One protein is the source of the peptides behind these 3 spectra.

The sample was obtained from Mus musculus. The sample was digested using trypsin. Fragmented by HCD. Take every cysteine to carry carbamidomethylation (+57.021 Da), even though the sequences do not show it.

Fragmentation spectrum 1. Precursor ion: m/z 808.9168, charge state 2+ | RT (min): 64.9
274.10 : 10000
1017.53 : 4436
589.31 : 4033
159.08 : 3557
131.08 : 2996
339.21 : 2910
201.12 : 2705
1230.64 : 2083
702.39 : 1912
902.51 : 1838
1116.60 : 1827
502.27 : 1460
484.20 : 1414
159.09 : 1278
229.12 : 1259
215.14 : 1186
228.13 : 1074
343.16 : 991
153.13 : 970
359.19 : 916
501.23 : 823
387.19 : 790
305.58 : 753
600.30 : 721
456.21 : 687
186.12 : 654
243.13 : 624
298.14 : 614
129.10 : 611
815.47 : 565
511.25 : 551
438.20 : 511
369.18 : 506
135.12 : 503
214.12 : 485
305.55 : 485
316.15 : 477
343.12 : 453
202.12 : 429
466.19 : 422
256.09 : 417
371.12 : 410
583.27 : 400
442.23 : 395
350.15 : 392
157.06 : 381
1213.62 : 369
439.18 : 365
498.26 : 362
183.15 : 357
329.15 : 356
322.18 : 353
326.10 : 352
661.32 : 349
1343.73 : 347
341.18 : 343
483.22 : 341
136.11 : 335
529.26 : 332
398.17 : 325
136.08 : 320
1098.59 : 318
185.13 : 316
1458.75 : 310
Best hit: SADLNVDSIISYWK[Label:13C(6)]
Assignment confidence: confident, 99%
Other contenders: none found
Fragment assignments:
274.10 : 10000 b3
1017.53 : 4436 y8
589.31 : 4033 y4
159.08 : 3557 b2
131.08 : 2996 a2
339.21 : 2910 y2
201.12 : 2705 int(SI)
1230.64 : 2083 y10
702.39 : 1912 y5
902.51 : 1838 y7
1116.60 : 1827 y9
502.27 : 1460 y3
484.20 : 1414 b5-17
159.09 : 1278 immonium W
229.12 : 1259 int(DL)
215.14 : 1186 ?
228.13 : 1074 int(LN)
343.16 : 991 int(DLN)
153.13 : 970 y1
359.19 : 916 a4
501.23 : 823 b5
387.19 : 790 b4
305.58 : 753 ?
600.30 : 721 b6
456.21 : 687 ?
186.12 : 654 int(NV-28)
243.13 : 624 ?
298.14 : 614 int(DSI-18)
129.10 : 611 ?
815.47 : 565 y6
511.25 : 551 ?
438.20 : 511 ?
369.18 : 506 b4-18
135.12 : 503 y1-18
214.12 : 485 int(NV)
305.55 : 485 ?
316.15 : 477 int(DSI)
343.12 : 453 ?
202.12 : 429 ?
466.19 : 422 ?
256.09 : 417 b3-18
371.12 : 410 ?
583.27 : 400 b6-17
442.23 : 395 int(DLNV)
350.15 : 392 int(YW)
157.06 : 381 ?
1213.62 : 369 y10-17
439.18 : 365 ?
498.26 : 362 ?
183.15 : 357 ?
329.15 : 356 int(NVD)
322.18 : 353 y2-17
326.10 : 352 ?
661.32 : 349 ?
1343.73 : 347 y11
341.18 : 343 ?
483.22 : 341 b5-18
136.11 : 335 y1-17
529.26 : 332 ?
398.17 : 325 ?
136.08 : 320 immonium Y
1098.59 : 318 y9-18
185.13 : 316 ?
1458.75 : 310 y12

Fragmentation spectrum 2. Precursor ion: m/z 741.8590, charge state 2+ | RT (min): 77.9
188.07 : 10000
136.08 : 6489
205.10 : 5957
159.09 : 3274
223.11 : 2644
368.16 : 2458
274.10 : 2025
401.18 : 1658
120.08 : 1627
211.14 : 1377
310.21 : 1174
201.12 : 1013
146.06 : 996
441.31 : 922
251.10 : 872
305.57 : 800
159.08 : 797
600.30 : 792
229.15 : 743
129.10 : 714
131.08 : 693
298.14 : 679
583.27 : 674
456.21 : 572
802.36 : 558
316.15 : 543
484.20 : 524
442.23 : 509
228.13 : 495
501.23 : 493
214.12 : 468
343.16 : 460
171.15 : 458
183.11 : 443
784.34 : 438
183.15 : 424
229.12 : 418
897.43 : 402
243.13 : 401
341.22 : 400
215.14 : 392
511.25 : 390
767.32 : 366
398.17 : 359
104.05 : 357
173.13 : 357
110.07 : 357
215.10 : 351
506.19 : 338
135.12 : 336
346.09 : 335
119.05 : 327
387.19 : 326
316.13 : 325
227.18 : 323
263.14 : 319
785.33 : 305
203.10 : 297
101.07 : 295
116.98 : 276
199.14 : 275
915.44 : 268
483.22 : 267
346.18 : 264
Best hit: SADLNVDSIISYW
Assignment confidence: confident, 99%
Other contenders: none found
Fragment assignments:
188.07 : 10000 ?
136.08 : 6489 immonium Y
205.10 : 5957 y1
159.09 : 3274 immonium W
223.11 : 2644 int(SY-28)
368.16 : 2458 y2
274.10 : 2025 b3
401.18 : 1658 ?
120.08 : 1627 ?
211.14 : 1377 ?
310.21 : 1174 ?
201.12 : 1013 int(SI)
146.06 : 996 ?
441.31 : 922 ?
251.10 : 872 int(SY)
305.57 : 800 ?
159.08 : 797 b2
600.30 : 792 b6
229.15 : 743 ?
129.10 : 714 ?
131.08 : 693 a2
298.14 : 679 int(DSI-18)
583.27 : 674 b6-17
456.21 : 572 ?
802.36 : 558 b8
316.15 : 543 int(DSI)
484.20 : 524 b5-17
442.23 : 509 int(DLNV)
228.13 : 495 int(LN)
501.23 : 493 b5
214.12 : 468 int(NV)
343.16 : 460 int(DLN)
171.15 : 458 ?
183.11 : 443 int(SI-18)
784.34 : 438 b8-18
183.15 : 424 ?
229.12 : 418 int(DL)
897.43 : 402 b9-18
243.13 : 401 ?
341.22 : 400 ?
215.14 : 392 ?
511.25 : 390 ?
767.32 : 366 ?
398.17 : 359 ?
104.05 : 357 ?
173.13 : 357 int(SI-28)
110.07 : 357 ?
215.10 : 351 int(VD)
506.19 : 338 ?
135.12 : 336 ?
346.09 : 335 ?
119.05 : 327 ?
387.19 : 326 b4
316.13 : 325 ?
227.18 : 323 int(II)
263.14 : 319 ?
785.33 : 305 b8-17
203.10 : 297 ?
101.07 : 295 ?
116.98 : 276 ?
199.14 : 275 ?
915.44 : 268 b9
483.22 : 267 b5-18
346.18 : 264 ?

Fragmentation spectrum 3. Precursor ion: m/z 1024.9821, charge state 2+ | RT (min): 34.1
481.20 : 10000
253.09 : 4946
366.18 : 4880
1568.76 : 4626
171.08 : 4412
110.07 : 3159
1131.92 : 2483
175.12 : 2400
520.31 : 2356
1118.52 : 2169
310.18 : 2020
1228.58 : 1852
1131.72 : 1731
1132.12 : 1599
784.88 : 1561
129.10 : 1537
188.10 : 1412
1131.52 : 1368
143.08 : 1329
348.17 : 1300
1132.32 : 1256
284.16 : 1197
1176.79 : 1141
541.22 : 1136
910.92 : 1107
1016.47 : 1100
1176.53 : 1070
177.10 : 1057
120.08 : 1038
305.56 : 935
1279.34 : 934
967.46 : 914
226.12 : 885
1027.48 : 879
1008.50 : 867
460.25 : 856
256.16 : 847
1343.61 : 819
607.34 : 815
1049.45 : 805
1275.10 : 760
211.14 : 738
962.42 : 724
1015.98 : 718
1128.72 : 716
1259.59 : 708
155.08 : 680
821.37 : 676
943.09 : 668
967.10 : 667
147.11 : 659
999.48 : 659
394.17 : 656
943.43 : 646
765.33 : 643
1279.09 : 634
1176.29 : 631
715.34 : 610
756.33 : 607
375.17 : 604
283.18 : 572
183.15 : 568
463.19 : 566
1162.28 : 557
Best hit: DLHDPKDGYTGENSPLYK
Assignment confidence: confident, 99%
Other contenders: none found
Fragment assignments:
481.20 : 10000 b4
253.09 : 4946 int(HD)
366.18 : 4880 b3
1568.76 : 4626 y14
171.08 : 4412 ?
110.07 : 3159 immonium H
1131.92 : 2483 ?
175.12 : 2400 ?
520.31 : 2356 y4
1118.52 : 2169 ?
310.18 : 2020 y2
1228.58 : 1852 y11
1131.72 : 1731 ?
1132.12 : 1599 ?
784.88 : 1561 y14(2+)
129.10 : 1537 y1-18
188.10 : 1412 ?
1131.52 : 1368 ?
143.08 : 1329 ?
348.17 : 1300 b3-18
1132.32 : 1256 ?
284.16 : 1197 ?
1176.79 : 1141 ?
541.22 : 1136 ?
910.92 : 1107 y16(2+)
1016.47 : 1100 precursor-17(2+)
1176.53 : 1070 ?
177.10 : 1057 ?
120.08 : 1038 ?
305.56 : 935 ?
1279.34 : 934 ?
967.46 : 914 y17(2+)
226.12 : 885 ?
1027.48 : 879 ?
1008.50 : 867 y9
460.25 : 856 ?
256.16 : 847 ?
1343.61 : 819 y12
607.34 : 815 y5
1049.45 : 805 ?
1275.10 : 760 ?
211.14 : 738 int(PL)
962.42 : 724 ?
1015.98 : 718 precursor-18(2+)
1128.72 : 716 ?
1259.59 : 708 ?
155.08 : 680 ?
821.37 : 676 b7
943.09 : 668 ?
967.10 : 667 ?
147.11 : 659 y1
999.48 : 659 ?
394.17 : 656 ?
943.43 : 646 ?
765.33 : 643 b14(2+)
1279.09 : 634 ?
1176.29 : 631 ?
715.34 : 610 ?
756.33 : 607 b14-18(2+)
375.17 : 604 ?
283.18 : 572 ?
183.15 : 568 int(PL-28)
463.19 : 566 b4-18
1162.28 : 557 ?

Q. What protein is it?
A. Chitinase-like protein 3 (Chil3, O35744).

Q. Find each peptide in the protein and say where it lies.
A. DLHDPKDGYTGENSPLYK (213-230), SADLNVDSIISYW (238-250), SADLNVDSIISYWK (238-251).

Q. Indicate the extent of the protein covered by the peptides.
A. The sequence coverage is 32 of 398 residues, equal to 8%.